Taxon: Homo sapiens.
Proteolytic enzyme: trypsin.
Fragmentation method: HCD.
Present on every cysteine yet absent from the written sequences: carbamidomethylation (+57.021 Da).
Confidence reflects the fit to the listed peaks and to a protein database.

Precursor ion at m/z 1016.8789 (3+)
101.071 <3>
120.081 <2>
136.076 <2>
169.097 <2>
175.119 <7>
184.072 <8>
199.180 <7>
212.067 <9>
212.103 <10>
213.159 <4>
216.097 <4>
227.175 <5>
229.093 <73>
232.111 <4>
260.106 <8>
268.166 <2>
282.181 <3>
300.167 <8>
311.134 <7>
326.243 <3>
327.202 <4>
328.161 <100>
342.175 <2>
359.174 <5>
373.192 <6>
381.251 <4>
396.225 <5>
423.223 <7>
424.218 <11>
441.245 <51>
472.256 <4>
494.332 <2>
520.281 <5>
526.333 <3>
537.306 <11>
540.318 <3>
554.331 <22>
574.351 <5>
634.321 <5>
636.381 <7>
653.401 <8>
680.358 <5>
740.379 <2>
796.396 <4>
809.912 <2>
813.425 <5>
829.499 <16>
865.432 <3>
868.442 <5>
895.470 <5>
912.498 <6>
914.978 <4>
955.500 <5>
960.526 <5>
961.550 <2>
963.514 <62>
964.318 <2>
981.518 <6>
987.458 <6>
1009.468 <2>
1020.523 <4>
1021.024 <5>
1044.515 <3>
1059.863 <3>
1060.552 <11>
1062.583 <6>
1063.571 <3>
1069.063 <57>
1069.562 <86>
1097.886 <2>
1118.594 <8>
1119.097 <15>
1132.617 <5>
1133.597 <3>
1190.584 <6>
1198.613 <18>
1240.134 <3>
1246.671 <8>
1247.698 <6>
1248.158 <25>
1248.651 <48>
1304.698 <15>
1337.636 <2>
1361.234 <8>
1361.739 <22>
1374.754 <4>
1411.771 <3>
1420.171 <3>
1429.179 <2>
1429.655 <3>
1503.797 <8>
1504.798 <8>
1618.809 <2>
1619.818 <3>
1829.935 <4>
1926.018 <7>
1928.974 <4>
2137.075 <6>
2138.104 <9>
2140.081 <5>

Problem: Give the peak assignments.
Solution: y_1 at 175.12, internal LI-28 at 199.18, b_2-17 at 212.07, internal PN at 212.10, internal VL at 213.16, internal LI at 227.18, b_2 at 229.09, internal VC-28 at 232.11, internal VC at 260.11, a_3 at 300.17, b_3-17 at 311.13, internal VLI at 326.24, internal NVL at 327.20, b_3 at 328.16, internal VCV at 359.17, internal IVC at 373.19, internal PPID at 423.22, b_4-17 at 424.22, b_4 at 441.25, y_8-17^2+ at 472.26, a_5 at 526.33, b_5-17 at 537.31, b_5 at 554.33, internal PNPPID at 634.32, b_6-17 at 636.38, b_6 at 653.40, internal PPIDEK at 680.36, b_7-17 at 796.40, y_14^2+ at 809.91, b_7 at 813.43, y_7 at 829.50, b_8-17 at 895.47, b_8 at 912.50, y_16^2+ at 914.98, y_8 at 960.53, y_17^2+ at 963.51, y_18^2+ at 1020.52, y_18^2+ isotope at 1021.02, y_19-17^2+ at 1060.55, y_19^2+ at 1069.06, y_19^2+ isotope at 1069.56, y_20^2+ at 1118.59, y_20^2+ isotope at 1119.10, y_10 at 1132.62, y_21^2+ at 1198.61, y_11 at 1246.67, y_22^2+ at 1248.16, y_22^2+ isotope at 1248.65, y_23^2+ at 1304.70, y_24^2+ at 1361.23, y_24^2+ isotope at 1361.74, y_12 at 1374.75, y_13 at 1503.80, y_13 isotope at 1504.80, y_14 at 1618.81, y_14 isotope at 1619.82, y_17 at 1926.02, y_19 at 2137.08

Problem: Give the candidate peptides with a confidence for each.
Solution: NNVLIVCVPNPPIDEKNATMPVTMLIR (almost certain)

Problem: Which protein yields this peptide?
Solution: Nuclear pore complex protein Nup50 (NUP50, Q9UKX7), residues 422 to 448.

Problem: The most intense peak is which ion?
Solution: The peak at m/z 328.161 belongs to b_3, i.e. the first 3 residues (NNV), charge 1+.

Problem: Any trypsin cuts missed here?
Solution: Yes: after K16 (1 in all).

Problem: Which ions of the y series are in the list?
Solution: y1, y7, y8, y10, y11, y12, y13, y14, y16, y17, y18, y19, y20, y21, y22, y23 and y24.